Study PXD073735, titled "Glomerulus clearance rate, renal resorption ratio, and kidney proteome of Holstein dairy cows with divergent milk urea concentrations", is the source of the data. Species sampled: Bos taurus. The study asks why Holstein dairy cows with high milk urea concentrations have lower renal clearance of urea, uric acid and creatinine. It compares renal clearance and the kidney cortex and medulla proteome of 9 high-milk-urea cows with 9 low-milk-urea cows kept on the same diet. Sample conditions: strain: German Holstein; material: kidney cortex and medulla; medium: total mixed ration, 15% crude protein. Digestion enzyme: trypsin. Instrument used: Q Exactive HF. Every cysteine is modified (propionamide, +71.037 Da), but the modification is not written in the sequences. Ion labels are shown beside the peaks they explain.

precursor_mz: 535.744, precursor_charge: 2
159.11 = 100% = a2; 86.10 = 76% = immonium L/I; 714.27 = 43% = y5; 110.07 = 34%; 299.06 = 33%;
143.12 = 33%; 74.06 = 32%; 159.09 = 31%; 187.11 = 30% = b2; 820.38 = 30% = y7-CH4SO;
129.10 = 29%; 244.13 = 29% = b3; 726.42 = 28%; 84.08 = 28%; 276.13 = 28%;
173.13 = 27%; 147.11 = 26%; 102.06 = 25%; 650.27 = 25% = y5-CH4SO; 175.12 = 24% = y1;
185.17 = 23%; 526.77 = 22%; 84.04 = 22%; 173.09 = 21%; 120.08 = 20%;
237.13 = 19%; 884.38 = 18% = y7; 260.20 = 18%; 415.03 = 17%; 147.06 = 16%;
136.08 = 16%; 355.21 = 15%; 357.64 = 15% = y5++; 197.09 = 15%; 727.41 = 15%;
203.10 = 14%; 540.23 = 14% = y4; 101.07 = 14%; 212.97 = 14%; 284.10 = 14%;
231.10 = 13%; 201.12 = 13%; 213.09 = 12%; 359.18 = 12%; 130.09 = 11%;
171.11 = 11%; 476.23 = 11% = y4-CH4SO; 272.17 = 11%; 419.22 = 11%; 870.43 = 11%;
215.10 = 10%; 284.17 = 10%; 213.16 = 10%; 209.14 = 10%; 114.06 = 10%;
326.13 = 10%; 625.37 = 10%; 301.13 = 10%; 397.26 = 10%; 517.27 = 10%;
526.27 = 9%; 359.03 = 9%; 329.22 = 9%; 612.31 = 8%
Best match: SVGICSMM(ox)R
Match probability: 0.50
Next best: SVGICSM(ox)MR (prob. 0.45)
Protein: Guanidino acid hydrolase, mitochondrial (AGMAT, A0A3Q1N858); Taxon: Bos taurus; Measured neutral mass: 1069.473 Da